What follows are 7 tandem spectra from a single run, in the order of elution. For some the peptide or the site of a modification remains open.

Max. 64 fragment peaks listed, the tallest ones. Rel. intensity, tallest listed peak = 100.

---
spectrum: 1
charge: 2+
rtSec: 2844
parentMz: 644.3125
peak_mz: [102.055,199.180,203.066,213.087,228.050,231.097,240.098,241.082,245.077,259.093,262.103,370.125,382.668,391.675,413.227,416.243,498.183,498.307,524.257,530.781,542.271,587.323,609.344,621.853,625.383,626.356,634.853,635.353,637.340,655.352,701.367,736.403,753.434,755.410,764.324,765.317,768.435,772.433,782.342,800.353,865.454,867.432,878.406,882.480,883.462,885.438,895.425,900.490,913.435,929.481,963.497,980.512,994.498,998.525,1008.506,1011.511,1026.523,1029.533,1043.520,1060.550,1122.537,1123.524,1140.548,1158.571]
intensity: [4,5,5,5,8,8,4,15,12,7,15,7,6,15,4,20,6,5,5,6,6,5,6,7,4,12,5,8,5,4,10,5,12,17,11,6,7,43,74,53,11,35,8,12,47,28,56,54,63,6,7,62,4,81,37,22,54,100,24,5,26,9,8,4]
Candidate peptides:
* EEEQQRLINE: 0.99
Peak labels: y_8 at 1029.533 | a_8 at 998.525 | b_6-H2O at 782.342 | b_7 at 913.435 | b_7-H2O at 895.425 | b_8 at 1026.523 | y_7 at 900.490 | b_6 at 800.353 | y_7-NH3 at 883.462 | y_6 at 772.433 | b_8-H2O at 1008.506 | a_7 at 885.438 | y_6-NH3 at 755.410 | b_6-H2O++ at 391.675 | y_2 at 262.103 | b_2-H2O at 241.082 | y_2-NH3 at 245.077 | y_5-H2O at 626.356 | y_7-H2O at 882.480 | a_2 at 231.097 | b_3-H2O at 370.125 | b_2 at 259.093 | int(EQQR) at 542.271 | b_4-H2O at 498.183 | y_9 at 1158.571 | a_1 at 102.055 | int(QQR) at 413.227

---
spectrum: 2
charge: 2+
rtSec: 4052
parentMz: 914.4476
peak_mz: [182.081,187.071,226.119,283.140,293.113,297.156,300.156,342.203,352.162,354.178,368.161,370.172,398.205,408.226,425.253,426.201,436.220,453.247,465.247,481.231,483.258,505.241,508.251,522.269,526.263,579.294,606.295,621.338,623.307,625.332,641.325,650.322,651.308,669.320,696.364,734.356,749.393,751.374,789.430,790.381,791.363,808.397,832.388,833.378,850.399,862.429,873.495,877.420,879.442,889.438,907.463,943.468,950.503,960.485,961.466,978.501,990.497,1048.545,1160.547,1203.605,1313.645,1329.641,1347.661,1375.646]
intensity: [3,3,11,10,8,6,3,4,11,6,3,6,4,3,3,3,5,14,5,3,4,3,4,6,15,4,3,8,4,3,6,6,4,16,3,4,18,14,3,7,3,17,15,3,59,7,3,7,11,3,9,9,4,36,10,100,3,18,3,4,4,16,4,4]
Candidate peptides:
* VAGPQPAQTGAPQGSLGEY: 0.90
Peak labels: b_11 at 978.501 | y_8 at 850.399 | b_11-H2O at 960.485 | b_8 at 749.393 | b_15-H2O at 1329.641 | int(PAQTGA) at 526.263 | y_8-H2O at 832.388 | b_5 at 453.247 | int(PQ) at 226.119 | b_11-NH3 at 961.466 | int(GPQ) at 283.140 | b_10 at 907.463 | b_7 at 621.338 | y_2-H2O at 293.113 | int(PQGS) at 370.172 | int(QPA) at 297.156 | int(PQPAQ) at 522.269 | int(AGPQ) at 354.178 | b_5-NH3 at 436.220 | int(PAQT) at 398.205 | b_13 at 1203.605 | int(PQGSL) at 483.258 | b_15 at 1347.661 | y_14 at 1375.646 | a_11 at 950.503 | a_5 at 425.253 | y_1 at 182.081 | y_8-NH3 at 833.378 | int(LGE) at 300.156 | y_4 at 481.231 | int(GE) at 187.071 | b_10-H2O at 889.438

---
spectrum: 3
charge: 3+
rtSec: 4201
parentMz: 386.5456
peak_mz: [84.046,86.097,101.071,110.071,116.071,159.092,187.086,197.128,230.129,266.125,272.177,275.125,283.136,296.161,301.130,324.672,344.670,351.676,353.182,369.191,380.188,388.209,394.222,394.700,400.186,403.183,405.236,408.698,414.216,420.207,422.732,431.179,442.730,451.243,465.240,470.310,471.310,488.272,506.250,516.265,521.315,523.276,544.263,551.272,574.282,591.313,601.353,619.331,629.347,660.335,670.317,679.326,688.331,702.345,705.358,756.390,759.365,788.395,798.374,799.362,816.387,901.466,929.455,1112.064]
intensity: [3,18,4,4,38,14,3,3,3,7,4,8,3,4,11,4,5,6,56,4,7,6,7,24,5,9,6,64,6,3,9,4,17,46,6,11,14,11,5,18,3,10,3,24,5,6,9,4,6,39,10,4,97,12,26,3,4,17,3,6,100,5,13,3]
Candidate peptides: unidentified

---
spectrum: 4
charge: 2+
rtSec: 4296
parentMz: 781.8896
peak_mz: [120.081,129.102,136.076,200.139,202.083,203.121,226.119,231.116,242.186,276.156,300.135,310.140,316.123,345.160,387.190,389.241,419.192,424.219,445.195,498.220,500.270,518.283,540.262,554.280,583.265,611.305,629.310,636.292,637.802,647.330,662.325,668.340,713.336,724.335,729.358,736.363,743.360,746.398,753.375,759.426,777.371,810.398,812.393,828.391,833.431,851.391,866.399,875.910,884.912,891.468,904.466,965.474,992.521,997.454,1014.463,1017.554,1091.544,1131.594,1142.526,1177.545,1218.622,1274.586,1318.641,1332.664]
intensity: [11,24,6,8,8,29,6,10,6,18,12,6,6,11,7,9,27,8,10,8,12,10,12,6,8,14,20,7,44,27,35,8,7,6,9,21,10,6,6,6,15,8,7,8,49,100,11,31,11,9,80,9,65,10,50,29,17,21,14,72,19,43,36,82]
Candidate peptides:
* MVNSNLASVEELKE: 0.99
Peak labels: y_12 at 1332.664 | y_8 at 904.466 | y_7 at 833.431 | y_9 at 1017.554 | a_2 at 203.121 | y_5 at 647.330 | y_10 at 1131.594 | y_5-H2O at 629.310 | y_11 at 1218.622 | y_2 at 276.156 | y_4-H2O at 500.270 | b_3 at 345.160 | y_4 at 518.283 | int(SVEE) at 445.195 | b_2 at 231.116 | y_3 at 389.241 | b_7-NH3 at 713.336 | int(ASVE) at 387.190 | y_6 at 746.398

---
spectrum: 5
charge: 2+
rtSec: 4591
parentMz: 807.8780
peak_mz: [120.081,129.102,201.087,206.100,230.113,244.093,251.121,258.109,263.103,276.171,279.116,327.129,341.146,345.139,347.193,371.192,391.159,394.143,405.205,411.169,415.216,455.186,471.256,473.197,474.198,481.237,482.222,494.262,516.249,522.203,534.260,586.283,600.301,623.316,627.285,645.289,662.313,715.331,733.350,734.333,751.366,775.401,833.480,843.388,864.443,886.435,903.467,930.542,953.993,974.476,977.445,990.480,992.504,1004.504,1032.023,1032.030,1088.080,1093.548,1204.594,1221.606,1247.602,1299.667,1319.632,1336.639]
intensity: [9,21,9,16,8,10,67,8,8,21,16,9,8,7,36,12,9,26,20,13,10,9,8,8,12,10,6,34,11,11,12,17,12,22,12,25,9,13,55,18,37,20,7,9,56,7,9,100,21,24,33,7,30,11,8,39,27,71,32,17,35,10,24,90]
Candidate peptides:
* MFDQTQIQEFKEA: 0.99
Peak labels: y_11 at 1336.639 | y_9 at 1093.548 | a_2 at 251.121 | y_7 at 864.443 | y_6-H2O at 733.350 | y_6 at 751.366 | y_3 at 347.193 | y_4 at 494.262 | y_10-NH3 at 1204.594 | y_8 at 992.504 | b_3 at 394.143 | int(FK) at 276.171 | y_6-NH3 at 734.333 | y_10 at 1221.606 | b_2 at 279.116 | int(EFKE) at 534.260 | int(IQE) at 371.192 | b_4 at 522.203 | int(DQ) at 244.093 | int(DQT-H2O) at 327.129 | int(FDQ) at 391.159 | y_2-H2O at 201.087 | F immonium at 120.081 | int(QE) at 258.109 | int(QT) at 230.113 | int(FD) at 263.103 | int(DQTQ) at 473.197 | int(QTQI) at 471.256 | int(DQT) at 345.139

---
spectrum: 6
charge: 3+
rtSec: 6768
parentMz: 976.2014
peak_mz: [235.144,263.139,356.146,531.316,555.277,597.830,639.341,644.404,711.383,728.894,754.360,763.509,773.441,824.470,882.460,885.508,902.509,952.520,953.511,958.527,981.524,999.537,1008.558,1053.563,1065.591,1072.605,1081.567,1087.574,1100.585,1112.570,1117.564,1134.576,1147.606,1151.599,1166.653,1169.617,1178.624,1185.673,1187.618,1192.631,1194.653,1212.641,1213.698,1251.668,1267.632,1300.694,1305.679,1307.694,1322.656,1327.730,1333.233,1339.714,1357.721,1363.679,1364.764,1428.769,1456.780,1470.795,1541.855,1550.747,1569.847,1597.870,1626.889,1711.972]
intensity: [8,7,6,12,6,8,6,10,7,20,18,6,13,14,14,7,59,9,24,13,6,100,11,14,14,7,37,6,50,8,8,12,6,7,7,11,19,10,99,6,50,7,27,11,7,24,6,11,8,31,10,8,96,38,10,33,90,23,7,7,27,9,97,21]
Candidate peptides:
* YVIQELRPTLNELGISTPEELGLDKV: 0.99
Peak labels: y_9 at 999.537 | y_11 at 1187.618 | b_14 at 1626.889 | y_13 at 1357.721 | b_12 at 1456.780 | b_7 at 902.509 | y_10 at 1100.585 | b_11 at 1327.730 | b_10 at 1213.698 | y_12 at 1300.694 | y_14 at 1470.795 | b_12++ at 728.894 | y_7 at 773.441 | y_5 at 531.316 | y_6 at 644.404 | a_2 at 235.144 | y_13-H2O at 1339.714 | b_2 at 263.139 | y_9-H2O at 981.524 | int(PTLNE) at 555.277 | int(PEE) at 356.146

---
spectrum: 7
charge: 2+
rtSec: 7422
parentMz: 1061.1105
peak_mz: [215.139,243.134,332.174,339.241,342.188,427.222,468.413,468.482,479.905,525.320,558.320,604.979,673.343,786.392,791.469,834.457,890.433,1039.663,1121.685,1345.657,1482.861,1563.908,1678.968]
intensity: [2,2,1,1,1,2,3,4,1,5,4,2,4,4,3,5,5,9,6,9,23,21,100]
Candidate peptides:
* EIVTPVTVQDLRVLPTIDL: 0.90
Peak labels: y_15 at 1678.968 | y_13 at 1482.861 | b_14 at 1563.908 | y_9 at 1039.663 | y_5 at 558.320 | y_14++ at 791.469 | b_2 at 243.134 | int(PTID) at 427.222 | a_2 at 215.139

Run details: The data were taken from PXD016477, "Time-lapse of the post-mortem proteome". Taxonomy: Mus musculus. Experimental condition: strain: CBB6F1; material: mandible (dentary); genotype: wild type; treatment: post-mortem at 21 °C; time: 24 h post-mortem. Proteins were cut into peptides with trypsin. The measurements were made on Q Exactive.